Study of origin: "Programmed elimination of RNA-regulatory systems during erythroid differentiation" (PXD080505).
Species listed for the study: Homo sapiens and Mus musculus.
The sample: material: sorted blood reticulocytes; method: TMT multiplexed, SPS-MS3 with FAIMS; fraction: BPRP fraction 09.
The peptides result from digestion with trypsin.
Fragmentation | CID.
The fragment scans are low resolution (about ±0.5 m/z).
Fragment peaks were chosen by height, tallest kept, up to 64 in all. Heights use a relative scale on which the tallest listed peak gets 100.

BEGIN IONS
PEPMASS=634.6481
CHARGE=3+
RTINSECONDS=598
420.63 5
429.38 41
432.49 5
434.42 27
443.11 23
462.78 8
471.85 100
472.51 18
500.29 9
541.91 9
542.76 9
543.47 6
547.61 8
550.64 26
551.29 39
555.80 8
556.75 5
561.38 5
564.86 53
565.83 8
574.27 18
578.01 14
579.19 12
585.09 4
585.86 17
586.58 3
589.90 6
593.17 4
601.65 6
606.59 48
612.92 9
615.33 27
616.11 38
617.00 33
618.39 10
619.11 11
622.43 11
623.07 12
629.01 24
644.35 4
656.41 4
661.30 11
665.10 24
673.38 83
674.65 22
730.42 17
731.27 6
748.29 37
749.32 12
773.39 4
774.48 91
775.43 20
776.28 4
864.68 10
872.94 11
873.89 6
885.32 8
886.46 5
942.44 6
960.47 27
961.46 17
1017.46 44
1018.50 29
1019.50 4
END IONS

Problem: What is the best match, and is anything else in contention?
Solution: [TMT6plex]-QSESSHGWTGPSTGVR [99%]

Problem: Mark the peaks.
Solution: y_7 at 673.38, y_8 +T at 774.48, y_9 +W at 960.47, y_10 +G at 1017.46, y_11²⁺ +H at 578.01, y_13²⁺ +SS at 665.10, b_3 +[TMT6plex]-QSE at 574.27, b_4 +S at 661.30, b_5 +S at 748.29, b_6 +H at 885.32, b_7 +G at 942.44, b_7²⁺ at 471.85, b_8²⁺ +W at 564.86, b_9²⁺ +T at 615.33, b_15²⁺ at 864.68, b_5-H2O at 730.42, b_8-H2O²⁺ at 555.80, b_5 13C at 749.32, y_8 13C at 775.43, b_6 13C at 886.46, y_9 13C at 961.46, y_10 13C at 1018.50

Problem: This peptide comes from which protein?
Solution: Filaggrin (FLG, P20930, Homo sapiens), residues 802 to 817.

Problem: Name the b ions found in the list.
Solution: b3, b4, b5, b6, b7, b8, b9 and b15.